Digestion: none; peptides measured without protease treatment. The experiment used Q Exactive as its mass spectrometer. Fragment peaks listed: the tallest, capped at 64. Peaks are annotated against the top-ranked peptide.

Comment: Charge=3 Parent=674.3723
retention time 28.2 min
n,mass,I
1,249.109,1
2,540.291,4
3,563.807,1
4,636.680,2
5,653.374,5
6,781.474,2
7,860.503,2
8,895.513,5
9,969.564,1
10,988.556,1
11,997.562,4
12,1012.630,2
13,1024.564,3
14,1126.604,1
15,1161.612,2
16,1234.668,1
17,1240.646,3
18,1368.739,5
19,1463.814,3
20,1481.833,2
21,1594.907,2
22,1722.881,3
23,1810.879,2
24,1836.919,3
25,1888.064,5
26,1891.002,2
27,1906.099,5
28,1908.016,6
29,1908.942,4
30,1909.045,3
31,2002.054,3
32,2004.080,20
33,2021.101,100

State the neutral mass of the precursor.
2020.095 Da, found by subtracting 1.00728 from the m/z and multiplying the difference by 3.

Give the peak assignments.
540.291 (y4) | 653.374 (y5) | 781.474 (y6) | 895.513 (y7) | 1024.564 (y8) | 1161.612 (y9) | 1908.016 (y16) | 636.680 (y16+++) | 860.503 (b8) | 997.562 (b9) | 1126.604 (b10) | 563.807 (b10++) | 1240.646 (b11) | 1368.739 (b12) | 1481.833 (b13) | 1594.907 (b14) | 1888.064 (b16) | 1891.002 (y16-NH3) | 1463.814 (b13-H2O) | 969.564 (a9) | 2021.101 (parent)

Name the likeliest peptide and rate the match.
IGSGIRYLHENKIIHRD
How sure: 0.99
Close rivals: none